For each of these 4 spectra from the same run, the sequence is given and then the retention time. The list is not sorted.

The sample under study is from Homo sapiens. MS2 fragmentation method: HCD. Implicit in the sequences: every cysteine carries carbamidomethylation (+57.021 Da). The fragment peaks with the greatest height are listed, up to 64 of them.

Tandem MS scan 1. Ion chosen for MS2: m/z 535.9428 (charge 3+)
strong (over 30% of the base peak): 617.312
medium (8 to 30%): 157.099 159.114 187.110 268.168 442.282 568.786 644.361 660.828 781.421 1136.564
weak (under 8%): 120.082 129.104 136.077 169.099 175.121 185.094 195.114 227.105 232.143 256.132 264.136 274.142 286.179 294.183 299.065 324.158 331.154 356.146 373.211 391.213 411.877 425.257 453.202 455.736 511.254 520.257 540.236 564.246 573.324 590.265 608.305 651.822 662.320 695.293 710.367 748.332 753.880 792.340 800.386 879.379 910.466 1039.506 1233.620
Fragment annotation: 175.121 = y1; 232.143 = y2; 442.282 = y4; 573.324 = y5; 644.361 = y6; 781.421 = y7; 391.213 = y7^2+; 910.466 = y8; 455.736 = y8^2+; 1039.506 = y9; 520.257 = y9^2+; 1136.564 = y10; 568.786 = y10^2+; 1233.620 = y11; 617.312 = y11^2+; 660.828 = y12^2+; 710.367 = y13^2+; 753.880 = y14^2+; 187.110 = b2; 286.179 = b3; 373.211 = b4; 425.257 = y4-NH3; 511.254 = y9-H2O^2+; 608.305 = y11-H2O^2+; 651.822 = y12-H2O^2+; 169.099 = b2-H2O; 268.168 = b3-H2O; 159.114 = a2; 157.099 = internal SP-CO; 185.094 = internal SP; 195.114 = internal PP; 227.105 = internal PE; 256.132 = internal SVS-H2O; 274.142 = internal SVS; 324.158 = internal PPE; 356.146 = internal PEE; 453.202 = internal PPEE; 564.246 = internal PEEHA; 590.265 = internal PPEEH; 695.293 = internal PEEHAM
Peptide: VSVSPPEEHAMPIGR [almost certain]
Elution time: 36.9 minutes

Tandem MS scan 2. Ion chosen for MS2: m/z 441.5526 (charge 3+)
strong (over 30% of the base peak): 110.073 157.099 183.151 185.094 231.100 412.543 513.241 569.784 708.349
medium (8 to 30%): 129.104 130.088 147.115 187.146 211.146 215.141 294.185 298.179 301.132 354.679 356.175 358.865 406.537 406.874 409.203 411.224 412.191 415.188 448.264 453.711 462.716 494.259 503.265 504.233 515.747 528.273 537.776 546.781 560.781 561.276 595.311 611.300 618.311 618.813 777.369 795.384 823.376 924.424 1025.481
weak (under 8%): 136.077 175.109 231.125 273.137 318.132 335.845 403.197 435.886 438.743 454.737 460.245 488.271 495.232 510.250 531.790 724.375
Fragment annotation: 231.100 = y2; 318.132 = y3; 415.188 = y4; 708.349 = y6; 354.679 = y6^2+; 823.376 = y7; 412.191 = y7^2+; 924.424 = y8; 462.716 = y8^2+; 1025.481 = y9; 513.241 = y9^2+; 569.784 = y10^2+; 618.311 = y11^2+; 412.543 = y11^3+; 185.094 = b2; 298.179 = b3; 454.737 = b8^2+; 503.265 = b9^2+; 546.781 = b10^2+; 595.311 = b11^2+; 453.711 = y8-H2O^2+; 504.233 = y9-H2O^2+; 560.781 = y10-H2O^2+; 561.276 = y10-NH3^2+; 494.259 = b9-H2O^2+; 537.776 = b10-H2O^2+; 157.099 = a2; 183.151 = internal PI-CO; 187.146 = internal IT-CO; 211.146 = internal PI; 215.141 = internal IT; 510.250 = internal TN(deam)HR; 528.273 = internal PITTN(deam); 110.073 = Imm-H; 618.813 = y11^2+ M+1
Peptide: SPITTN(deam)HRPSPD [almost certain]
Elution time: 27.7 minutes

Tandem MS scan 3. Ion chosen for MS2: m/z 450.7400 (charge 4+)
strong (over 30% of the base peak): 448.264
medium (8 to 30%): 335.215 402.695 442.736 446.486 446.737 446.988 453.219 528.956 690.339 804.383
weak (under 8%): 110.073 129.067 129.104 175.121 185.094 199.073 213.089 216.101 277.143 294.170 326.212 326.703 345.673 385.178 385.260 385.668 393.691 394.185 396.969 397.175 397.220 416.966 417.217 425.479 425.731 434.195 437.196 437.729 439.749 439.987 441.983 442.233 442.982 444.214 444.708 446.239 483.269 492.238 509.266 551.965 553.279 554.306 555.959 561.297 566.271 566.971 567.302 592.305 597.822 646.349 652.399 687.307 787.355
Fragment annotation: 175.121 = y1; 385.260 = y3; 335.215 = y5^2+; 448.264 = y7^2+; 554.306 = y9^2+; 597.822 = y10^2+; 646.349 = y11^2+; 483.269 = y12^3+; 528.956 = y13^3+; 396.969 = y13^4+; 566.971 = y14^3+; 425.479 = y14^4+; 216.101 = b2; 509.266 = b4; 453.219 = b8^2+; 566.271 = b10^2+; 652.399 = y5-NH3; 326.703 = y5-NH3^2+; 439.749 = y7-NH3^2+; 199.073 = b2-NH3; 492.238 = b4-NH3; 444.214 = b8-H2O^2+; 444.708 = b8-NH3^2+; 446.239 = precursor-H2O^4+; 446.486 = precursor-NH3^4+; 185.094 = internal PS; 213.089 = internal PD; 294.170 = internal HR; 397.175 = internal PSPD; 110.073 = Imm-H; 397.220 = y13^4+ M+1; 425.731 = y14^4+ M+1; 446.737 = precursor-NH3^4+ M+1; 446.988 = precursor-NH3^4+ M+2; 567.302 = y14^3+ M+1
Peptide: TNHRPSPDPEQRPLR [almost certain]
Elution time: 26.4 minutes

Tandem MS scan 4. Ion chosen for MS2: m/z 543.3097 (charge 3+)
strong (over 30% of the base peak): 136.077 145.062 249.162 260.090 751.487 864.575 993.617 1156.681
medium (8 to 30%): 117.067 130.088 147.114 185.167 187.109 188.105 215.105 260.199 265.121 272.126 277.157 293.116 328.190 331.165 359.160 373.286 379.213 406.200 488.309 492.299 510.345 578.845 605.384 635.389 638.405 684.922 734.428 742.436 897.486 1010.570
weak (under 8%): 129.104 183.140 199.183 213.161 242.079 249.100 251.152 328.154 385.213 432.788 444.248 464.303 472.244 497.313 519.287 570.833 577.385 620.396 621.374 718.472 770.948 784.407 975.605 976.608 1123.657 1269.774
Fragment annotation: 147.114 = y1; 260.199 = y2; 373.286 = y3; 510.345 = y4; 638.405 = y5; 751.487 = y6; 864.575 = y7; 432.788 = y7^2+; 993.617 = y8; 497.313 = y8^2+; 1156.681 = y9; 578.845 = y9^2+; 1269.774 = y10; 635.389 = y10^2+; 684.922 = y11^2+; 742.436 = y12^2+; 770.948 = y13^2+; 145.062 = b2; 260.090 = b3; 359.160 = b4; 472.244 = b5; 129.104 = y1-H2O; 130.088 = y1-NH3; 621.374 = y5-NH3; 975.605 = y8-H2O; 488.309 = y8-H2O^2+; 242.079 = b3-H2O; 117.067 = a2; 331.165 = a4; 444.248 = a5; 185.167 = internal VL-CO; 187.109 = internal DV-CO; 213.161 = internal VL; 215.105 = internal DV; 249.162 = internal LY-CO; 251.152 = internal HI; 265.121 = internal YE-CO; 272.126 = internal GDV; 277.157 = internal LY; 293.116 = internal YE; 328.190 = internal DVL; 379.213 = internal LQH; 385.213 = internal GDVL; 406.200 = internal LYE; 492.299 = internal LLQH; 519.287 = internal LYEL; 136.077 = Imm-Y
Peptide: SGDVLYELLQHILK [almost certain]
Elution time: 60.9 minutes